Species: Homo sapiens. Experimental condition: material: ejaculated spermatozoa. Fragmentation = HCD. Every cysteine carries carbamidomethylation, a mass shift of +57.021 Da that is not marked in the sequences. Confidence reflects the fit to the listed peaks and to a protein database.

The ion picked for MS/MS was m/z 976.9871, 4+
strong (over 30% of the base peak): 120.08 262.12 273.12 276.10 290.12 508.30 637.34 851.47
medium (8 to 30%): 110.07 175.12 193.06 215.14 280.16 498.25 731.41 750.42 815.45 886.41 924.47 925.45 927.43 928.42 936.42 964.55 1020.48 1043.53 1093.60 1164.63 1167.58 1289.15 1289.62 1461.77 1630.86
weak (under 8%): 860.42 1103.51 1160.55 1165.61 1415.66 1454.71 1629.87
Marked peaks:
120.08 imm. F
508.30 y(4)+
262.12 int FN
851.47 y(7)+
273.12 b(2)-H2O+
637.34 y(5)+
750.42 y(6)+
964.55 y(8)+
731.41 y(13)++
1164.63 y(10)+
1093.60 y(9)+
175.12 y(1)+
1043.53 y(19)++
1167.58 y(32)+++
498.25 int PSLAE
815.45 y(15)++
215.14 int LT
110.07 imm. H
1289.15 y(23)++
1629.87 y(15)+
Proposed sequence: [+42.0106]-TFNPGPTELTLDPEHQPEETPAPSLAELTLEPVHR (confidence 0.90)
Chemical formula: C173H266N44O59; Monoisotopic mass: 3903.9167 Da; Share of listed intensity explained: 61%; Taxon: Homo sapiens; Order not fixed by the main ion series: T1-N3, P4-D12, P13-Q16, P17-T20, P21-A22, P23-L25, P32-H34